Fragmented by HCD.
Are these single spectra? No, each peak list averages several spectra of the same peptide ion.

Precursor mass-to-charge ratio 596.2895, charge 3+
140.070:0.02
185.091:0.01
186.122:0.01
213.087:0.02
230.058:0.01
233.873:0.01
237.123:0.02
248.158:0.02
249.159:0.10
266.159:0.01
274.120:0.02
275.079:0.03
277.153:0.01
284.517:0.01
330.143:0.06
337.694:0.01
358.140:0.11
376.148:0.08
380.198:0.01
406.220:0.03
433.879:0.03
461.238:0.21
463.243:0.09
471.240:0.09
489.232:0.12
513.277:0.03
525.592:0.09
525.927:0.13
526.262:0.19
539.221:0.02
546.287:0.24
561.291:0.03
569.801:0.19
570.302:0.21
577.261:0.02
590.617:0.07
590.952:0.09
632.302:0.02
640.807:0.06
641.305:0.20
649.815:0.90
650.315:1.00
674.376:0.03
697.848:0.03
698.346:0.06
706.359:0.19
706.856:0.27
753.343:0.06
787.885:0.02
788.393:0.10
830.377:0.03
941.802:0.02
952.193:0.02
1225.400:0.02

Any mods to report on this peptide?
Yes. Reportable: cyclisation to pyroglutamate on Q1 and carbamidomethylation on C5.

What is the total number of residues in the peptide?
The peptide has 15 residues.

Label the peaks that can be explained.
185.091	a2
213.087	b2
248.158	y2
249.159	internal YI-CO
266.159	internal HK
274.120	internal IC(cam)
275.079	internal C(cam)N
277.153	internal YI
337.694	y6++
358.140	b3-H2O
376.148	b3
380.198	internal NHK
406.220	y7++
461.238	a4
463.243	y8++
471.240	y12+++
489.232	b4
525.592	y13+++
525.927	y13+++ iso1
526.262	y13+++ iso2
546.287	y5
561.291	y10-NH3++
569.801	y10++
570.302	y10++ iso1
590.617	parent-NH3+++
590.952	parent-NH3+++ iso1
640.807	y11-H2O++
641.305	y11-NH3++
649.815	y11++
650.315	y11++ iso1
674.376	y6
697.848	y12-NH3++
706.359	y12++
706.856	y12++ iso1
787.885	y13++

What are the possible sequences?
Q(pyro)TYIC(cam)NVNHKPSNTK
P(correct): 0.99